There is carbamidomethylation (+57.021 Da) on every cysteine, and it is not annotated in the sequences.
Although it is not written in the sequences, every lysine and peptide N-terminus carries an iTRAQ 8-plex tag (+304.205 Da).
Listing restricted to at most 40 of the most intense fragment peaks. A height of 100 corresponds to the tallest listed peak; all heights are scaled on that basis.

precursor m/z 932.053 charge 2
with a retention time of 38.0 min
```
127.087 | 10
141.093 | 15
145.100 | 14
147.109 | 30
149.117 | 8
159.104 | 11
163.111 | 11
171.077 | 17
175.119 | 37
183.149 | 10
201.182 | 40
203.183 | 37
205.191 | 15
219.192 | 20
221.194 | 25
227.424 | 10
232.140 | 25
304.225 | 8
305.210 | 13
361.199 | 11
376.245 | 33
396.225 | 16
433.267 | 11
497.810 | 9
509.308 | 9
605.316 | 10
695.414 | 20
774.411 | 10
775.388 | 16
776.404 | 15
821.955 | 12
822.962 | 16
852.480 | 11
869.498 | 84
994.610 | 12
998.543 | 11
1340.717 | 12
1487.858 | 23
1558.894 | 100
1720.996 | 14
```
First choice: AGKEPGLQIWR, 99%
Formula: C71[13C]14H139N23[15N]2O21; Neutral mass: 1862.091 Da; Residues the ladder does not order: P5-Q8
Fragment ions: y1 175.119, whole tag 305.210, y2 361.199, b1 376.245, int(PGLQ) 396.225, b2 433.267, int(PGLQI) 509.308, b8(2+) 695.414, y7-17 852.480, y7 869.498, b4 994.610, y8 998.543, y10 1487.858

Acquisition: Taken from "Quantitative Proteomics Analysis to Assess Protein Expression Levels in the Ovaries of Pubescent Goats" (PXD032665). The sample under study is from Capra hircus. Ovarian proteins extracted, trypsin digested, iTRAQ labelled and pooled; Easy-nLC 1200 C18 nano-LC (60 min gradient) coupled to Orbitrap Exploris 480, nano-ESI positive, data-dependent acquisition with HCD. Recorded for this sample: strain: Anhui white goat; material: ovary; itraq mix: prepubertal and pubertal ovaries. enzyme=trypsin.